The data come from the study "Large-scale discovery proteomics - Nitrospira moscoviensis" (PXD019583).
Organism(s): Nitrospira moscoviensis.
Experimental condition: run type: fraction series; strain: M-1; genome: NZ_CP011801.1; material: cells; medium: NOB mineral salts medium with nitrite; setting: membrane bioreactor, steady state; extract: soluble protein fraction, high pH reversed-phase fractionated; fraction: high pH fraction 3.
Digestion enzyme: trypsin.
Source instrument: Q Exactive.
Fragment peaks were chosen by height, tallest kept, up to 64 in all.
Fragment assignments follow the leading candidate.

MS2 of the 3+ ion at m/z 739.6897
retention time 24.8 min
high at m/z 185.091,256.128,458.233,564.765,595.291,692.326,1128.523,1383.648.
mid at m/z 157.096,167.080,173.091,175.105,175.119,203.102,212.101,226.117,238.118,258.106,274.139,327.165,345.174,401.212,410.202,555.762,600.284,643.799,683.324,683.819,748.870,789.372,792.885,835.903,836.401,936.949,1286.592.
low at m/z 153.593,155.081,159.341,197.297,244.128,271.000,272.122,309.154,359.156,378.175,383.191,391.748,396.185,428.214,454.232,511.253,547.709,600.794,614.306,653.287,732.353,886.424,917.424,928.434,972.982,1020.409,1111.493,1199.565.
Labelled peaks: 155.081 is internal GP, 173.091 is internal TA, 175.105 is a2, 175.119 is y1, 185.091 is b2-H2O, 203.102 is b2, 212.101 is internal PN, 226.117 is internal TAA-H2O, 244.128 is internal TAA, 256.128 is b3-H2O, 274.139 is b3, 327.165 is b4-H2O, 345.174 is b4, 401.212 is y3, 428.214 is b5-H2O, 458.233 is y4, 555.762 is y10-H2O^2, 564.765 is y10^2, 595.291 is y5, 600.284 is y11^2, 643.799 is y12^2, 683.324 is y13-H2O^2, 683.819 is y13-NH3^2, 692.326 is y13^2, 732.353 is y6, 748.870 is y14^2, 789.372 is y7, 835.903 is y16^2, 836.401 is y16^2 iso1, 886.424 is y17^2, 917.424 is y8, 928.434 is y18-NH3^2, 936.949 is y18^2, 1111.493 is y10-NH3, 1128.523 is y10, 1199.565 is y11, 1286.592 is y12, 1383.648 is y13
Hits:
1. TTAATTSSLPSAPNQGHHGPER (confident, 99%)
Mods: none; Formula: C91H145N31O34; Precursor mass error: -4.4 ppm; Intensity explained: 82%; Backbone bonds with an ion: 17 of 21; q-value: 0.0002; Taxon: Nitrospira moscoviensis